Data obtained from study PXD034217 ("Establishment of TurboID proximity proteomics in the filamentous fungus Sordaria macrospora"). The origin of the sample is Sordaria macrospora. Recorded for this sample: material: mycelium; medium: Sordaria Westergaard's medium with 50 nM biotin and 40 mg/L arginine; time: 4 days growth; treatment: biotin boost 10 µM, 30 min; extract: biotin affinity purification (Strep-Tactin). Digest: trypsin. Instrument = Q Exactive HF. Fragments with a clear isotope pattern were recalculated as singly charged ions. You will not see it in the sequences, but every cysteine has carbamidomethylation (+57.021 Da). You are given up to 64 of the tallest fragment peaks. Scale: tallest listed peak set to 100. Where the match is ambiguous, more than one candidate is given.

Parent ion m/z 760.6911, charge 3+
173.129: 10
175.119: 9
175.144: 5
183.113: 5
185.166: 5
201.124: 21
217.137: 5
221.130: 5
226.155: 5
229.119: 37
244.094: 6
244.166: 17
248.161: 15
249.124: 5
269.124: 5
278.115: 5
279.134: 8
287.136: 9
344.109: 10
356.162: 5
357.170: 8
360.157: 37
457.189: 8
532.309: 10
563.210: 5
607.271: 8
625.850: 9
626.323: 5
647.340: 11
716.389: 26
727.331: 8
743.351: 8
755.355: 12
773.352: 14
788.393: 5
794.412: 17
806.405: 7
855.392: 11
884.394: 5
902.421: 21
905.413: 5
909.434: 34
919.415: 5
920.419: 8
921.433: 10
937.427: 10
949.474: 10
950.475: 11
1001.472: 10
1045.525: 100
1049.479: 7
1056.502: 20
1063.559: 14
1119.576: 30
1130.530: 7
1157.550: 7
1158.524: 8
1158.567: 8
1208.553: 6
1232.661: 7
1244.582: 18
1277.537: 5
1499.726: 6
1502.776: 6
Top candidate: VTYNETTQVSTFDFDNAVTK
Est. probability: 0.99
PTMs: none
Formula: C100H150N24O37
Precursor mass error: -3.5 ppm
Share of listed intensity explained: 25%
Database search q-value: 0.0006
From protein: Aminopeptidase (SMACR_00380, A0A8S8ZP02)
Species: Sordaria macrospora
Neutral mass: 2279.051 Da
Ion assignments:
173.129: 10 a2
175.119: 9 unknown
175.144: 5 unknown
183.113: 5 b2-H2O
185.166: 5 unknown
201.124: 21 b2
217.137: 5 unknown
221.130: 5 unknown
226.155: 5 unknown
229.119: 37 unknown
244.094: 6 unknown
244.166: 17 unknown
248.161: 15 y2
249.124: 5 unknown
269.124: 5 unknown
278.115: 5 unknown
279.134: 8 unknown
287.136: 9 unknown
344.109: 10 unknown
356.162: 5 unknown
357.170: 8 unknown
360.157: 37 unknown
457.189: 8 unknown
532.309: 10 y5
563.210: 5 unknown
607.271: 8 b5
625.850: 9 unknown
626.323: 5 unknown
647.340: 11 y6
716.389: 26 unknown
727.331: 8 unknown
743.351: 8 unknown
755.355: 12 unknown
773.352: 14 unknown
788.393: 5 unknown
794.412: 17 y7
806.405: 7 unknown
855.392: 11 unknown
884.394: 5 unknown
902.421: 21 unknown
905.413: 5 unknown
909.434: 34 y8
919.415: 5 b8-H2O
920.419: 8 unknown
921.433: 10 unknown
937.427: 10 b8
949.474: 10 unknown
950.475: 11 unknown
1001.472: 10 unknown
1045.525: 100 unknown
1049.479: 7 unknown
1056.502: 20 y9
1063.559: 14 unknown
1119.576: 30 unknown
1130.530: 7 unknown
1157.550: 7 y10
1158.524: 8 unknown
1158.567: 8 unknown
1208.553: 6 unknown
1232.661: 7 unknown
1244.582: 18 y11
1277.537: 5 unknown
1499.726: 6 unknown
1502.776: 6 unknown